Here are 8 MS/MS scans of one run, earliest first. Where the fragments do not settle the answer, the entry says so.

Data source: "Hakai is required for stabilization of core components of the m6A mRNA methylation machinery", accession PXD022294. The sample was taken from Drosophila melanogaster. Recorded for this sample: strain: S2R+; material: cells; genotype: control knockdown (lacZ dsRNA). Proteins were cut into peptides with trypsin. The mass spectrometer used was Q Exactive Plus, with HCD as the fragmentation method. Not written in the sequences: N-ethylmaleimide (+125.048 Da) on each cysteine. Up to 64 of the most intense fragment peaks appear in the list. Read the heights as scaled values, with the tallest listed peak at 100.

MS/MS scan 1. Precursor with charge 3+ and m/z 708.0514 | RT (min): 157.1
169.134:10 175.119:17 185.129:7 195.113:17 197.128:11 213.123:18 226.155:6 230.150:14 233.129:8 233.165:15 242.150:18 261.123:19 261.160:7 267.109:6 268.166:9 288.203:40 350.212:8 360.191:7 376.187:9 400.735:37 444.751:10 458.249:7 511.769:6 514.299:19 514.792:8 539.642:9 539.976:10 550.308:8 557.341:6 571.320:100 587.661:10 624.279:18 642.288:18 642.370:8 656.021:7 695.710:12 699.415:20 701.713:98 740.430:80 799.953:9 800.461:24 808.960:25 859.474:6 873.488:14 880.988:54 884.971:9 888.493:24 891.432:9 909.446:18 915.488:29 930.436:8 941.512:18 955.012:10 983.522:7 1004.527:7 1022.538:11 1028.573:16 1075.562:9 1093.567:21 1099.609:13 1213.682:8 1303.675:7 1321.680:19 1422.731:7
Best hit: YPVPPQPKPEVPSFATIPR with an M+2 precursor
How sure: very weak
Also possible: YPVPPQ[+0.9840]PKPEVPSFATIPR with an M+1 precursor (very weak)
Deamidation and a 13C precursor both add about 1 Da.
Fragment matches (top candidate):
m/z 175.119: y1
m/z 233.129: a2
m/z 261.123: b2
m/z 360.191: b3
m/z 444.751: y8^2
m/z 557.341: y5
m/z 587.661: y16^3
m/z 701.713: parent-17^3
m/z 880.988: y16^2
m/z 888.493: y8

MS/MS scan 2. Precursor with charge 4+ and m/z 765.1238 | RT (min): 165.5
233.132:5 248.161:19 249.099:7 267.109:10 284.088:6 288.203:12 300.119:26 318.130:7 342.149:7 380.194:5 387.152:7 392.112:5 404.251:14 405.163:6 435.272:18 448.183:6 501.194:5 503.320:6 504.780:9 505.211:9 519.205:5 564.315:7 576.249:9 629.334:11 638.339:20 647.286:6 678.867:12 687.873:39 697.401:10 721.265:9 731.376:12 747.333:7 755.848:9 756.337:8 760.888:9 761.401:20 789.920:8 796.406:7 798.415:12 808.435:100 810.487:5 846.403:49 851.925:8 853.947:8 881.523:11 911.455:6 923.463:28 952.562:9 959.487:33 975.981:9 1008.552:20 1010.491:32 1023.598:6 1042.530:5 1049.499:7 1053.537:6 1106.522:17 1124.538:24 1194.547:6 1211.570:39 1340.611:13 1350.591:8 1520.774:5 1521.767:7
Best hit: EHLEKPIQVSNVFGQDEM[+15.9949]IDCVGVTK with an M+1 precursor
How sure: very strong
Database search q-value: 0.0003
Fragment matches:
m/z 248.161: y2
m/z 249.099: b2-18
m/z 267.109: b2
m/z 380.194: b3
m/z 392.112: int. DEM[+15.9949]
m/z 404.251: y4
m/z 448.183: int. FGQD
m/z 503.320: y5
m/z 629.334: b11-18^2
m/z 638.339: b11^2
m/z 678.867: b12-18^2
m/z 687.873: b12^2
m/z 731.376: y6
m/z 761.401: b13^2
m/z 789.920: b14^2
m/z 846.403: y7
m/z 853.947: b15^2
m/z 911.455: b16^2
m/z 959.487: y8
m/z 975.981: b17^2
m/z 1042.530: y9-64
m/z 1049.499: b18^2
m/z 1106.522: y9
m/z 1350.591: y11

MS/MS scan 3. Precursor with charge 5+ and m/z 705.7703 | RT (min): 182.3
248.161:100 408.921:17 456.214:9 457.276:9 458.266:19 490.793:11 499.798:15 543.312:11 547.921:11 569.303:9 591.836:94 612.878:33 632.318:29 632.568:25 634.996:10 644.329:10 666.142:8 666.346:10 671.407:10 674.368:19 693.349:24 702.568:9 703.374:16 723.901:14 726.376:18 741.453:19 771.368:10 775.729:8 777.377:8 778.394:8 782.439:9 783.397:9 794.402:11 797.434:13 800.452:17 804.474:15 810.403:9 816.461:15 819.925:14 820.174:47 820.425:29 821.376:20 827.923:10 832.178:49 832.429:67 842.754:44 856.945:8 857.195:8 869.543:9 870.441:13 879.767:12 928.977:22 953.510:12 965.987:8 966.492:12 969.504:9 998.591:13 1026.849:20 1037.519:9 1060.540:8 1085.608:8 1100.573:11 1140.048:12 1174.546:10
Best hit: VVSKDVLKEPVEQNCHFVFGIDVLSRPDTK with an M+1 precursor
How sure: moderate
Also possible: VVSKDVLKEPVEQN[+0.9840]CHFVFGIDVLSRPDTK (very weak)
Deamidation and a 13C precursor both add about 1 Da.
Fragment matches (top candidate):
m/z 248.161: y2
m/z 458.266: y8^2
m/z 490.793: b9-18^2
m/z 499.798: b9^2
m/z 591.836: y11-18^2
m/z 644.329: b16^3
m/z 674.368: y12^2
m/z 693.349: b17^3
m/z 703.374: y6
m/z 723.901: y13^2
m/z 726.376: b18^3
m/z 741.453: b7
m/z 777.377: y19^3
m/z 794.402: b20^3
m/z 797.434: y14^2
m/z 810.403: y20^3
m/z 816.461: y7
m/z 842.754: y21^3
m/z 869.543: b8
m/z 870.441: b22^3
m/z 965.987: b16^2
m/z 966.492: b16^2 13C
m/z 998.591: b9
m/z 1037.519: y26^3

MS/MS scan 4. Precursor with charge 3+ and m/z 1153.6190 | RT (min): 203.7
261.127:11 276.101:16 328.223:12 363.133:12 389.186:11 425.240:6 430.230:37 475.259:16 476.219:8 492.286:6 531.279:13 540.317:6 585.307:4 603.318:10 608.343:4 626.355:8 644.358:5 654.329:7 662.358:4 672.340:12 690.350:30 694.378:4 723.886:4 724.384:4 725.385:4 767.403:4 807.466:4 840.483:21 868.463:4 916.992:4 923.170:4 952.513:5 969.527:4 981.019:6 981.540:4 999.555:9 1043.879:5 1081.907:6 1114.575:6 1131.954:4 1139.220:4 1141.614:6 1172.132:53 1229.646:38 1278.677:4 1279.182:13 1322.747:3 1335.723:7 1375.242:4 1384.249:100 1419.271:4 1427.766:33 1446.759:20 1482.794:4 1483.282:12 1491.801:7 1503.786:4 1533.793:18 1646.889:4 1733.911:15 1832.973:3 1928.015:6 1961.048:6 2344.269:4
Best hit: TLLM[+15.9949]QSPLVDPTAIQVSISPAHTAEPVLTPGEK with an M+2 precursor
How sure: very strong
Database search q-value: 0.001
Fragment matches:
m/z 261.127: int. LM[+15.9949]
m/z 276.101: int. M[+15.9949]Q
m/z 328.223: b3
m/z 363.133: int. M[+15.9949]QS
m/z 389.186: int. LM[+15.9949]Q
m/z 425.240: int. PLVD
m/z 430.230: y4
m/z 475.259: b4
m/z 476.219: int. LM[+15.9949]QS
m/z 531.279: y5
m/z 585.307: b5-18
m/z 603.318: b5
m/z 626.355: y6-18
m/z 644.358: y6
m/z 662.358: a6
m/z 672.340: b6-18
m/z 690.350: b6
m/z 723.886: y14^2
m/z 724.384: y14^2 13C
m/z 767.403: y15^2
m/z 840.483: y8
m/z 916.992: y18^2
m/z 969.527: y9
m/z 981.019: y19^2
m/z 981.540: b9-18
m/z 999.555: b9
m/z 1043.879: y30^3
m/z 1114.575: b10
m/z 1141.614: y11
m/z 1172.132: y23^2
m/z 1229.646: y24^2
m/z 1278.677: y12
m/z 1279.182: y25^2
m/z 1335.723: y26^2
m/z 1375.242: y27-18^2
m/z 1384.249: y27^2
m/z 1427.766: y28^2
m/z 1446.759: y14
m/z 1482.794: y29-18^2
m/z 1483.282: y29-17^2
m/z 1491.801: y29^2
m/z 1533.793: y15
m/z 1646.889: y16
m/z 1733.911: y17
m/z 1832.973: y18
m/z 1961.048: y19

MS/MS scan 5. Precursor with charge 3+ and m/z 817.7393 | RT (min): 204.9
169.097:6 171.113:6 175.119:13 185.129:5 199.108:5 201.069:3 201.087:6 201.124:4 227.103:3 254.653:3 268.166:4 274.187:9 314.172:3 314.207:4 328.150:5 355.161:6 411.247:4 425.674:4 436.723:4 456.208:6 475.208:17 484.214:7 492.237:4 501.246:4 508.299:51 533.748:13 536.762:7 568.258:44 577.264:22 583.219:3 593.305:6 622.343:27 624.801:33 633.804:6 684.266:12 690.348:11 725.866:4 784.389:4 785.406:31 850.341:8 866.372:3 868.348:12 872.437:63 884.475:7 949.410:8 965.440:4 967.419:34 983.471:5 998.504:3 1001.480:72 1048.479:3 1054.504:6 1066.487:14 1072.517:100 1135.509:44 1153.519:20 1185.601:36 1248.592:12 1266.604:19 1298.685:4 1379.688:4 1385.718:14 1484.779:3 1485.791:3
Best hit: SPE[+14.0157]QCPSVVSLLAESYNPHVR
How sure: very weak
Also possible: PSE[+14.0157]QCPSVVSLLAESYNPHVR (very weak)
The peaks leave doubt about the order of one residue pair.
Fragment matches (top candidate):
m/z 175.119: y1
m/z 185.129: int. LA
m/z 201.087: int. AE
m/z 201.124: int. SL
m/z 254.653: y4^2
m/z 274.187: y2
m/z 314.172: int. LAE
m/z 314.207: int. SLL
m/z 328.150: b3
m/z 411.247: y3
m/z 436.723: y7^2
m/z 456.208: b4
m/z 492.237: y8-18^2
m/z 501.246: y8^2
m/z 508.299: y4
m/z 536.762: y9^2
m/z 593.305: y10^2
m/z 622.343: y5
m/z 684.266: b5
m/z 785.406: y6
m/z 850.341: b7-18
m/z 868.348: b7
m/z 872.437: y7
m/z 884.475: y16^2
m/z 949.410: b8-18
m/z 967.419: b8
m/z 983.471: y8-18
m/z 998.504: y17^2
m/z 1001.480: y8
m/z 1048.479: b9-18
m/z 1054.504: y9-18
m/z 1066.487: b9
m/z 1072.517: y9
m/z 1135.509: b10-18
m/z 1153.519: b10
m/z 1185.601: y10
m/z 1248.592: b11-18
m/z 1266.604: b11
m/z 1298.685: y11
m/z 1379.688: b12
m/z 1385.718: y12
m/z 1484.779: y13
m/z 1485.791: y13 13C

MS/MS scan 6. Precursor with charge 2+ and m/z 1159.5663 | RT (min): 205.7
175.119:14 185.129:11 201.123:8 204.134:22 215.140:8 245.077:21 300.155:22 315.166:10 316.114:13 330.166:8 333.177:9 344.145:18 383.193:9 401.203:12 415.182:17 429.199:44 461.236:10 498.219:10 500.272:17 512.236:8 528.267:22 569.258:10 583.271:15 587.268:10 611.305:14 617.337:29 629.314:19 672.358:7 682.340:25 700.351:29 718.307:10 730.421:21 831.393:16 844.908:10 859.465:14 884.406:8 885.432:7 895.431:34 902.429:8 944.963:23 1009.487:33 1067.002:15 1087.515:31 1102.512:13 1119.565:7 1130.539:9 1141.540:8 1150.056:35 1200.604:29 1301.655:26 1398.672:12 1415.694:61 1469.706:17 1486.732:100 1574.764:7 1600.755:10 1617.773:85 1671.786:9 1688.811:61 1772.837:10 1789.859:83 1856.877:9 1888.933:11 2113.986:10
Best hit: LADEVTAMANTLCELRQEGK with an M+1 precursor
How sure: very strong
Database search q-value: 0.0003
Fragment matches:
m/z 185.129: b2
m/z 201.123: int. VT
m/z 204.134: y2
m/z 215.140: int. TL
m/z 245.077: int. DE
m/z 300.155: b3
m/z 315.166: y3-18
m/z 316.114: int. ADE
m/z 330.166: int. EVT
m/z 333.177: y3
m/z 344.145: int. DEV
m/z 401.203: a4
m/z 415.182: int. ADEV
m/z 429.199: b4
m/z 461.236: y4
m/z 500.272: a5
m/z 528.267: b5
m/z 611.305: b6-18
m/z 617.337: y5
m/z 629.314: b6
m/z 672.358: a7
m/z 682.340: b7-18
m/z 700.351: b7
m/z 730.421: y6
m/z 831.393: b8
m/z 844.908: y14^2
m/z 859.465: y7
m/z 895.431: y15^2
m/z 902.429: b9
m/z 944.963: y16^2
m/z 1009.487: y17^2
m/z 1067.002: y18^2
m/z 1087.515: y8
m/z 1102.512: y19^2
m/z 1150.056: parent-18^2
m/z 1200.604: y9
m/z 1301.655: y10
m/z 1398.672: y11-17
m/z 1415.694: y11
m/z 1469.706: y12-17
m/z 1486.732: y12
m/z 1600.755: y13-17
m/z 1617.773: y13
m/z 1671.786: y14-17
m/z 1688.811: y14
m/z 1772.837: y15-17
m/z 1789.859: y15
m/z 1856.877: b16
m/z 1888.933: y16
m/z 2113.986: b18

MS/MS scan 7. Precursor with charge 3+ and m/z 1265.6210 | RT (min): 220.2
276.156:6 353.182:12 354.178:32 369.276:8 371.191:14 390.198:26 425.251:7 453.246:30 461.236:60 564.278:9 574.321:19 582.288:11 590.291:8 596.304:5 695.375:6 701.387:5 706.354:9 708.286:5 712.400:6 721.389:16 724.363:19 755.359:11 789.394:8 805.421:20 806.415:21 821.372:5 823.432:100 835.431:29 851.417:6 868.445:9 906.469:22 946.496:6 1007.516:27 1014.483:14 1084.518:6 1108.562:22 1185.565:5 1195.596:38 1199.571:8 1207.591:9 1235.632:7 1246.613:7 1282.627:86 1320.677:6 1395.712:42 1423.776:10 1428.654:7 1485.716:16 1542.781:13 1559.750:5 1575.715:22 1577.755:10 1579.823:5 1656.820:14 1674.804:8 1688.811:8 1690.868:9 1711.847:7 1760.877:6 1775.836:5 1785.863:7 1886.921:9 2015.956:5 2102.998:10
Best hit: ELQPQQVPSEVDNLLSETENFISSTTANFIANEK with an M+2 precursor
How sure: very strong
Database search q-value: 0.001
Fragment matches:
m/z 276.156: y2
m/z 353.182: b3-18
m/z 354.178: int. QPQ
m/z 371.191: b3
m/z 390.198: y3
m/z 453.246: int. PQQV
m/z 461.236: y4
m/z 574.321: y5
m/z 596.304: b5
m/z 706.354: b6-18
m/z 721.389: y6
m/z 724.363: b6
m/z 805.421: b7-18
m/z 823.432: b7
m/z 835.431: y7
m/z 906.469: y8
m/z 1007.516: b9
m/z 1108.562: y10
m/z 1195.596: y11
m/z 1235.632: b11
m/z 1282.627: y12
m/z 1395.712: y13
m/z 1485.716: y27^2
m/z 1542.781: y14
m/z 1656.820: y15
m/z 1690.868: b15
m/z 1711.847: y31^2
m/z 1760.877: b16-17
m/z 1785.863: y16
m/z 1886.921: y17
m/z 2015.956: y18
m/z 2102.998: y19

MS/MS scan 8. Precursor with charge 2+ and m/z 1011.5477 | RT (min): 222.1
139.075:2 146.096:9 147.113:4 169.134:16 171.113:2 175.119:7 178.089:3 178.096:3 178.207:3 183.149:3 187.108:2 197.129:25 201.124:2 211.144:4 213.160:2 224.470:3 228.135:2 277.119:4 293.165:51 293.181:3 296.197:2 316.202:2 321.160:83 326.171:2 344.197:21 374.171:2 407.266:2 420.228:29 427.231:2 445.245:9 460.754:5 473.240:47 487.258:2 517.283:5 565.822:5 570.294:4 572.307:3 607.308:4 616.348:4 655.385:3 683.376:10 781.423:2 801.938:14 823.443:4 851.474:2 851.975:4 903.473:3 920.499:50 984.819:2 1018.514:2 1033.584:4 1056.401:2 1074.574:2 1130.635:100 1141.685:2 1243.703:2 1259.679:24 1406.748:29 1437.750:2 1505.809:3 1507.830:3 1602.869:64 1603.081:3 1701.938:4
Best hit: [+26.0157]-FFVPVFEPLPPQYFLR
How sure: strong
Precursor error: -0.3 ppm; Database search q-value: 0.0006
Fragment matches:
m/z 146.096: a1
m/z 169.134: int. VP-28
m/z 175.119: y1
m/z 183.149: int. PL-28
m/z 197.129: int. VP
m/z 211.144: int. PL
m/z 277.119: int. FE
m/z 293.165: a2
m/z 296.197: int. VPV
m/z 321.160: b2
m/z 344.197: int. FVP
m/z 374.171: int. FEP
m/z 420.228: b3
m/z 473.240: int. PVFE
m/z 487.258: int. FEPL
m/z 517.283: b4
m/z 565.822: y9^2
m/z 570.294: int. PVFEP
m/z 616.348: b5
m/z 683.376: int. PVFEPL
m/z 801.938: y13^2
m/z 823.443: y6
m/z 851.474: y14^2
m/z 851.975: y14^2 13C
m/z 903.473: y7-17
m/z 920.499: y7
m/z 1033.584: y8
m/z 1130.635: y9
m/z 1259.679: y10
m/z 1406.748: y11
m/z 1505.809: y12
m/z 1602.869: y13
m/z 1701.938: y14